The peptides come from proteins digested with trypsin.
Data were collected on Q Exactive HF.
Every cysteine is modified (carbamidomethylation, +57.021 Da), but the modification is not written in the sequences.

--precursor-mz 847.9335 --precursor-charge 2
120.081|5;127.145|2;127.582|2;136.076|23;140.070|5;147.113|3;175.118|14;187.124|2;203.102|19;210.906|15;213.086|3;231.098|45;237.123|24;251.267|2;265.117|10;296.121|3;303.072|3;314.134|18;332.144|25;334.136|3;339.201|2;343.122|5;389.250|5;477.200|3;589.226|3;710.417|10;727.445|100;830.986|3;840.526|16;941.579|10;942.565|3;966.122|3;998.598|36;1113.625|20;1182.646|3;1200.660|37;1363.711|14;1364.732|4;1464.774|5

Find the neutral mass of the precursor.
The value is 1693.852 Da, the product of (m/z − 1.00728) and 2.

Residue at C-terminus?
R (arginine).

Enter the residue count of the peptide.
Residue count: 15.

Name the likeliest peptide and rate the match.
TETYSDGTIPLQTLR
How sure: 99%

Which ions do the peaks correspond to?
136.076 = immonium Y, 175.118 = y1, 203.102 = a2, 213.086 = b2-H2O, 231.098 = b2, 237.123 = int(TY-CO), 265.117 = int(TY), 314.134 = b3-H2O, 332.144 = b3, 339.201 = int(PLQ), 389.250 = y3, 477.200 = b4-H2O, 710.417 = y6-NH3, 727.445 = y6, 840.526 = y7, 941.579 = y8, 998.598 = y9, 1113.625 = y10, 1182.646 = y11-H2O, 1200.660 = y11, 1363.711 = y12, 1464.774 = y13

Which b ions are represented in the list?
b2 and b3.